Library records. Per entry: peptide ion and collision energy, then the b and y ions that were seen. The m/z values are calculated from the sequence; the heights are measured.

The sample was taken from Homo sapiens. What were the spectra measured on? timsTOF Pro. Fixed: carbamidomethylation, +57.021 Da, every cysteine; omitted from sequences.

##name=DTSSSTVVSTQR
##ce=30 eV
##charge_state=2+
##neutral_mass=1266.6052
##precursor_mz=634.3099
m/z	Rel. Int.	assignment
391.1460	28.49	b4
404.2252	35.01	y3
491.2572	24.50	y4
579.2256	15.75	b6
590.3256	100.00	y5
678.2941	12.00	b7
689.3940	10.75	y6
777.3625	25.76	b8
790.4418	34.25	y7
864.3945	23.50	b9
877.4738	45.51	y8
964.5058	8.75	y9
1051.5378	20.25	y10

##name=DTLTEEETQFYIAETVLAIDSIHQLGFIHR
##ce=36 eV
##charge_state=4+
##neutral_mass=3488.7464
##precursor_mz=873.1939
m/z	Rel. Int.	assignment
425.2619	81.75	y3
604.3384	46.60	y10(2+)
629.3518	64.16	y5
661.8518	79.68	y11(2+)
689.2988	43.24	b6
718.3939	31.08	y12(2+)
742.4359	83.08	y6
753.9124	46.60	y13(2+)
810.4545	100.00	y14(2+)
818.3414	30.40	b7
859.9886	41.21	y15(2+)
910.5125	55.40	y16(2+)
975.0338	67.55	y17(2+)
1007.5533	41.21	y8
1010.5524	44.57	y18(2+)
1047.4476	17.55	b9
1067.0944	22.29	y19(2+)
1120.6375	39.17	y9
1148.6261	58.09	y20(2+)
1194.5161	31.08	b10
1322.6964	20.27	y11
1357.5795	18.24	b11

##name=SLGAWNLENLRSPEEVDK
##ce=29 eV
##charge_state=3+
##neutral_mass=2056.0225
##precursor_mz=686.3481
m/z	Rel. Int.	assignment
258.1448	28.47	b3
329.1819	22.22	b4
515.2612	23.30	b5
536.7853	19.24	y9(2+)
629.3042	28.74	b6
658.3281	32.25	y11(2+)
714.8701	20.32	y12(2+)
716.3461	25.46	y6
771.8915	24.66	y13(2+)
864.9312	34.16	y14(2+)
898.4523	34.69	b16(2+)
900.4498	19.79	y15(2+)
928.9605	100.00	y16(2+)
955.9658	2.44	b17(2+)
959.4792	12.19	y8

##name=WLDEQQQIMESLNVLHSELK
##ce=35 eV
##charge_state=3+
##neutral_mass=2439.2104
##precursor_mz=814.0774
m/z	Rel. Int.	assignment
613.3304	76.12	y5
672.2988	50.44	b5
756.9081	90.28	y13(2+)
820.9374	100.00	y14(2+)
825.4828	34.52	y7
939.5258	25.66	y8
948.9960	8.85	y16(2+)
1013.5173	51.32	y17(2+)
1041.5000	54.88	b8
1071.0308	67.24	y18(2+)
1139.6418	8.85	y10

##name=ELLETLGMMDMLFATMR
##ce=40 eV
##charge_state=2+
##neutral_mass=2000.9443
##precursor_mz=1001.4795
m/z	Rel. Int.	assignment
407.2071	59.86	y3
478.2442	25.66	y4
485.2606	100.00	b4
586.3083	90.77	b5
699.3923	43.43	b6
756.4138	25.00	b7
869.4372	40.14	y7
984.4641	12.50	y8
1018.4948	46.04	b9
1115.5046	46.04	y9
1246.5452	29.61	y10
1303.5665	34.86	y11

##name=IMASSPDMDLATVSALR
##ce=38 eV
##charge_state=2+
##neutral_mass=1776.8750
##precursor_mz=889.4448
m/z	Rel. Int.	assignment
245.1318	75.00	b2
316.1689	74.32	b3
359.2401	60.16	y3
403.2010	87.16	b4
446.2722	100.00	y4
490.2330	52.05	b5
545.3406	33.11	y5
587.2858	8.11	b6
646.3882	77.69	y6
702.3127	56.10	b7
717.4254	54.74	y7
830.5094	62.16	y8
833.3532	71.63	b8
945.5364	39.87	y9
1061.4642	21.62	b10
1076.5769	13.51	y10
1132.5013	31.76	b11
1191.6038	36.47	y11
1233.5490	47.97	b12
1288.6566	75.68	y12
1375.6886	32.42	y13
1462.7206	18.92	y14

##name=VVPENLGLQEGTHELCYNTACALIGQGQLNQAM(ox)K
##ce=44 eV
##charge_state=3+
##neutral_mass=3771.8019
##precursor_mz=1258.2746
m/z	Rel. Int.	assignment
294.1482	56.54	y2
365.1853	66.94	y3
493.2439	59.13	y4
607.2868	100.00	y5
652.3665	9.56	b6
720.3709	77.39	y6
809.9056	70.46	y15(2+)
822.4720	70.46	b8
848.4294	100.00	y7
905.4509	84.33	y8
1033.5095	80.86	y9
1078.0099	60.01	b19(2+)
1090.5310	40.87	y10
1193.5437	71.29	b21(2+)
1203.6150	42.60	y11
1285.6044	59.13	b23(2+)
1561.2286	88.67	y28(2+)

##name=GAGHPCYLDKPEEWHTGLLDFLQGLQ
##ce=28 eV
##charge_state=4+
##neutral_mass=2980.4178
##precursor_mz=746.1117
m/z	Rel. Int.	assignment
260.1605	34.42	y2
317.1819	80.32	y3
445.2405	100.00	y4
550.2531	24.18	b10(2+)
558.3246	45.48	y5
580.2296	41.38	b6
663.3008	29.91	b12(2+)
705.3930	26.22	y6
727.8221	28.27	b13(2+)
820.4199	38.53	y7
856.3770	20.50	b8
889.3912	57.37	b15(2+)
933.5040	33.62	y8
939.9150	25.83	b16(2+)
941.9703	34.01	y16(2+)
968.4258	34.01	b17(2+)
971.4040	20.90	b9
1024.9678	61.08	b18(2+)
1046.5881	3.69	y9
1063.5312	30.74	y18(2+)
1081.5099	30.74	b19(2+)
1099.4989	20.50	b10
1139.0233	85.25	b20(2+)
1204.6572	26.22	y11
1212.5575	58.20	b21(2+)
1269.0995	26.64	b22(2+)
1361.6395	22.13	b24(2+)

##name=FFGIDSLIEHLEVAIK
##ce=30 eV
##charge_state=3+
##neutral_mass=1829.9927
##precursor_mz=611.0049
m/z	Rel. Int.	assignment
260.1969	44.68	y2
331.2340	70.90	y3
430.3024	60.99	y4
469.7689	68.80	y8(2+)
559.3450	43.97	y5
626.3690	65.23	y11(2+)
672.4291	58.15	y6
683.8824	86.52	y12(2+)
768.9352	100.00	y14(2+)
809.4880	35.45	y7
842.4694	48.22	y15(2+)
1051.6146	41.85	y9
1251.7307	35.45	y11

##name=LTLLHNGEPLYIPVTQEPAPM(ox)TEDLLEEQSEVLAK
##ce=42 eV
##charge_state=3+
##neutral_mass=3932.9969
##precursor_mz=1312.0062
m/z	Rel. Int.	assignment
878.4730	63.48	b8
924.4508	19.13	y16(2+)
960.0173	100.00	b17(2+)
1044.0623	86.08	b19(2+)
1338.6649	84.33	b24(2+)
1395.2069	79.15	b25(2+)

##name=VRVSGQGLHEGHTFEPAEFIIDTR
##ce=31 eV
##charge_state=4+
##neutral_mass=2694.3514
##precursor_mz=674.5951
m/z	Rel. Int.	assignment
276.1666	27.27	y2
309.1845	51.51	y5(2+)
382.7187	64.65	y6(2+)
391.1936	43.95	y3
504.2776	100.00	y4
531.2849	37.38	y9(2+)
532.2858	53.52	b10(2+)
560.7965	75.24	b11(2+)
595.8062	45.97	y10(2+)
617.3617	50.00	y5
627.3573	4.54	b6
629.3260	48.49	b12(2+)
679.8499	54.05	b13(2+)
684.3787	19.19	b7
719.8643	36.87	y12(2+)
753.3840	58.06	b14(2+)
764.4301	4.54	y6
817.9053	29.30	b15(2+)
881.4258	31.32	y15(2+)
893.4727	58.06	y7
901.9503	9.59	b17(2+)
934.5217	15.15	b9
966.4716	25.24	b18(2+)
1061.5626	25.24	y9
1063.5643	31.32	b10
1120.5858	16.66	b11
1190.6052	12.62	y10

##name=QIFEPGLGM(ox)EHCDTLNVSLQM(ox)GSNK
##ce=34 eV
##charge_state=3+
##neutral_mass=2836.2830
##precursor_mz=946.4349
m/z	Rel. Int.	assignment
389.2183	65.53	b3
518.2609	50.49	b4
680.3032	40.28	y6
793.3873	41.75	y7
880.4193	27.66	y8
1026.9427	100.00	y18(2+)
1093.5306	28.15	y10
1160.5220	36.40	y21(2+)
1298.5775	40.77	y23(2+)
1355.1195	22.33	y24(2+)